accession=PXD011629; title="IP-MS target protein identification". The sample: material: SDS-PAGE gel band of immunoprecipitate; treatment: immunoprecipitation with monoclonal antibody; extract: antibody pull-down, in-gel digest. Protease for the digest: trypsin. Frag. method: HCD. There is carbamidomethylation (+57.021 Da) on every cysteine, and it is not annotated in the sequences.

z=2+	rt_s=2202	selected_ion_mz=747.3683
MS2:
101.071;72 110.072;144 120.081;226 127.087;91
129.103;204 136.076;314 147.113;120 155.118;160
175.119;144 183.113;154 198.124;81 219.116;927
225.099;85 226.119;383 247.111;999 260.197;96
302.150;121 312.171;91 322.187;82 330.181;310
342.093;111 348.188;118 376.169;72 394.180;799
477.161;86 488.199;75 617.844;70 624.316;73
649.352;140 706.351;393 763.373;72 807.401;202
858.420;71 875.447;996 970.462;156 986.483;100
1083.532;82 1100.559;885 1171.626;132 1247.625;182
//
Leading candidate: M(+15.99)VFPQPESTLSNK
Match confidence: confident
Modified residues: oxidation on M1 | Formula: C65H104N16O22S | Calculated monoisotopic mass: 1492.7232 Da | Mass error: -0.8 ppm | Explained intensity: 73% | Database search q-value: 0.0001 | Source protein: PHD finger protein 20-like protein 1 (PHF20L1, A8MW92) | Location: 250-262 | Taxon: Homo sapiens | Precursor neutral mass: 1492.722 Da | Order not shown by the fragments: M1-V2, P4-Q5, P6-E7, S8-L10, S11-N12
Ions assigned:
mz,ion
247.111,b(2)
875.447,y(8)
219.116,a(2)
1100.559,y(10)
394.180,b(3)
226.119,PQ internal
330.181,y(3)-H2O
120.081,immonium F
129.103,y(1)-H2O
1247.625,y(11)
183.113,b(2)-CH4SO
649.352,y(6)
147.113,y(1)
348.188,y(3)
986.483,y(9)-NH3
1083.532,y(10)-NH3
198.124,PQ-CO internal
624.316,y(11)^2
376.169,b(3)-H2O
101.071,immonium Q
858.420,y(8)-NH3